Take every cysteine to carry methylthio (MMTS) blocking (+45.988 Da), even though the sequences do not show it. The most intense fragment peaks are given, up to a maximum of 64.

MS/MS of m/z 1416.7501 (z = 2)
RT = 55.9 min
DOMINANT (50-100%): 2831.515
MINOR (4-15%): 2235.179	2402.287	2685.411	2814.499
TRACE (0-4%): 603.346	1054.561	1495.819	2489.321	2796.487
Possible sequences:
  TQLSPAPTGSFHISQLLNSHIQTQVK - 60%
Fragment assignments:
603.346,y5
1054.561,y9
1495.819,y13
2235.179,y20

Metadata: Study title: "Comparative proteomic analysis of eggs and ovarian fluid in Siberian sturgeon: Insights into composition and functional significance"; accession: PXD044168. This sample is of Acipenser baerii origin. Proteins were proteolysed with trypsin. Which instrument? Orbitrap Exploris 480.